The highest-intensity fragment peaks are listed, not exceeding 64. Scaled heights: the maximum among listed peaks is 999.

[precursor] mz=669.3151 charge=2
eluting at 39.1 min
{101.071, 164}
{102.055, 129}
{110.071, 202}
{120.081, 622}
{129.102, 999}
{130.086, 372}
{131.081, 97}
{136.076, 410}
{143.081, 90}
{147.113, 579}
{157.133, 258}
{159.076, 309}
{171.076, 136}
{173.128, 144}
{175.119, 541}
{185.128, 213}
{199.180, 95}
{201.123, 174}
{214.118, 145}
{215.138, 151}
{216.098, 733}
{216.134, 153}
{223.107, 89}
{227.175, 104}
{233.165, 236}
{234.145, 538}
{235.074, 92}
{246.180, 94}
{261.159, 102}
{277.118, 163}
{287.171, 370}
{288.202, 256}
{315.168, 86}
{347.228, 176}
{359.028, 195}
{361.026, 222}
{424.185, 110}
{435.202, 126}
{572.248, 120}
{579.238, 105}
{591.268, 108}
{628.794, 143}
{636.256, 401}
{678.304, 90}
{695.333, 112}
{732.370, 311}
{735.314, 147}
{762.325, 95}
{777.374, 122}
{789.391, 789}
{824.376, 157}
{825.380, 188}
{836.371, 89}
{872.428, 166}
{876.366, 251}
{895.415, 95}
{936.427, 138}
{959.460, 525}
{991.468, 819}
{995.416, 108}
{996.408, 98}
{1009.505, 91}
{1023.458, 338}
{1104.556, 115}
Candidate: TGGVSM[+15.9949]GPSLMER (99%)
Modified residues: oxidation on M6 | Monoisotopic mass: 1336.6115 Da | Precursor error: +3.1 ppm | Intensity explained: 31% | Bond coverage: 8 of 12 | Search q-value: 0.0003 | Protein's organism: Drosophila melanogaster
Peak annotations: y7 789.391, b3 216.098, y1 175.119, y9-CH4SO 959.460, a4 287.171, y9 1023.458, y6 732.370, b2 159.076, y8-CH4SO 872.428, int. GGV 214.118, y8 936.427, immonium E 102.055, y3 435.202, a2 131.081, b4 315.168

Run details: The sample under study is from Drosophila melanogaster. Enzymatic digestion was performed using trypsin. Instrument: Q Exactive, HCD.